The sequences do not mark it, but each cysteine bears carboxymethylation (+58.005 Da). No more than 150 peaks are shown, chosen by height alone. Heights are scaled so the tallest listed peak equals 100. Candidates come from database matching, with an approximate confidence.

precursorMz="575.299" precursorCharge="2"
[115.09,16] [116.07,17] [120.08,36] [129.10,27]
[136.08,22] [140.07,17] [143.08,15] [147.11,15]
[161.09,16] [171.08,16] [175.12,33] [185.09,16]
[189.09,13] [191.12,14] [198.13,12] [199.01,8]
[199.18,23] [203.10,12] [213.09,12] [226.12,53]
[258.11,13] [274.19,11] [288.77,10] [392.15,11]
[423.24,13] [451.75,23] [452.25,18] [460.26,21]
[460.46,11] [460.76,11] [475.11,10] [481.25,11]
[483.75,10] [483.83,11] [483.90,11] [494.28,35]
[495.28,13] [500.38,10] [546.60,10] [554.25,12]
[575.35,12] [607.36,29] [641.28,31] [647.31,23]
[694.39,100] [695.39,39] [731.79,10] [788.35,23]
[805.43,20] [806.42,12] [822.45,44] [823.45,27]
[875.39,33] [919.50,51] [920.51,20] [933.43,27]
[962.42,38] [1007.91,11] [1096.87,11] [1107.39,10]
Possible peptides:
#1 ETPQSLAFTR [near certain]
Mods: none; Elemental formula: C50H80N14O17; Cleavages seen: 7 of 9; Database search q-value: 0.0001; Observed mass: 1148.583 Da
Annotation:
120.08  immonium F
175.12  y1
203.10  a2
213.09  b2-H2O
423.24  y3
451.75  y8-NH3²⁺
452.25  y8-NH3²⁺ M+1
460.26  y8²⁺
460.76  y8²⁺ M+1
494.28  y4
495.28  y4 M+1
607.36  y5
694.39  y6
695.39  y6 M+1
805.43  y7-NH3
822.45  y7
823.45  y7 M+1
919.50  y8
920.51  y8 M+1

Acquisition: The sample material stems from Homo sapiens. The sample: material: immortalized podocytes, streptavidin pulldown; treatment: BioID bait Cdc42; genotype: nucleotide-free mutant. The proteins had been digested by trypsin. What were the spectra measured on? Orbitrap Fusion.